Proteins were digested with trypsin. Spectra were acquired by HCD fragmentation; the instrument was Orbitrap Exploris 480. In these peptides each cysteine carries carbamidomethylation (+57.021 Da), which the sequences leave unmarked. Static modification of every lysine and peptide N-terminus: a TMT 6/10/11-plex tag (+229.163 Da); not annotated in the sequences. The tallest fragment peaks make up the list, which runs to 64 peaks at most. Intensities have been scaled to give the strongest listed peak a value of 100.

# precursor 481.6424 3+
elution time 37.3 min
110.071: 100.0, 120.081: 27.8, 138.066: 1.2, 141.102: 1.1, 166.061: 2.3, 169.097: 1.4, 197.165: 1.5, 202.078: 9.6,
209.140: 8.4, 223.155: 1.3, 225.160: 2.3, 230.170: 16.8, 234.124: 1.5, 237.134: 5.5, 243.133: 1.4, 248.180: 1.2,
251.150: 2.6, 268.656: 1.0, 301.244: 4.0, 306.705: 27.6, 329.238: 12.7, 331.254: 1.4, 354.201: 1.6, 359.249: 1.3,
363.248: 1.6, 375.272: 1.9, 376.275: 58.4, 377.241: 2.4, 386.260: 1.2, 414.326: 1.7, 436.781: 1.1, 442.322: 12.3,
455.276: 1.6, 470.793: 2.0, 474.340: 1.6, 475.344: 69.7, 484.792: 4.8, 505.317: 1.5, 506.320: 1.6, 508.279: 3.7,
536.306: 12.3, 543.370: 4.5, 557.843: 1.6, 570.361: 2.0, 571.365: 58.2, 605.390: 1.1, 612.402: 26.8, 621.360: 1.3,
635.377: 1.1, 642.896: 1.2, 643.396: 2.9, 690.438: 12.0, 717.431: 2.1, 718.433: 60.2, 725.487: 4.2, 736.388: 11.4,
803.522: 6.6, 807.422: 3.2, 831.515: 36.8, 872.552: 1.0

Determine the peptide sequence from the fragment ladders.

The precursor appears at m/z 481.6424 with charge 3+; its neutral mass is 1441.905 Da.

We read the y series from the C-terminus, starting from water plus a proton (19.018):
y1 376.275: +357.257 = K(+229.16)
y2 475.344: +99.069 = V
y3 612.402: +137.058 = H
y4 725.487: +113.085 = L/I
y5 872.552: +147.065 = F
Delta mass, final y ion to intact peptide (MH+): 570.36 = a gap, left open

From the N-terminus, the b series, with one proton (1.007) as its origin:
b1 329.238: +328.231 = V with the terminal +229.16
b2 442.322: +113.084 = L/I
b3 571.365: +129.043 = E
b4 718.433: +147.068 = F
b5 831.515: +113.082 = L/I
Difference between MH+ less water and the last b ion: 593.39 = a gap, left open

The assignment is VIEFLHVK, and calculation gives its mass as 1441.906 Da. These steps cannot tell L from I.

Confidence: 0.99
Fragment matches: 110.071 = H immonium, 475.344 = y2+, 718.433 = b4+, 376.275 = y1+, 571.365 = b3+, 831.515 = b5+, 120.081 = F immonium, 306.705 = y3++, 612.402 = y3+, 230.170 = tag ion, 329.238 = b1+, 442.322 = b2+, 690.438 = a4+, 209.140 = internal HV-CO, 803.522 = a5+, 237.134 = internal HV, 484.792 = b6++, 543.370 = a3+, 725.487 = y4+, 301.244 = a1+, 251.150 = internal LH, 414.326 = a2+, 363.248 = y4++, 557.843 = y7++, 243.133 = internal IE, 223.155 = internal LH-CO, 359.249 = y1-NH3+, 436.781 = y5++, 872.552 = y5+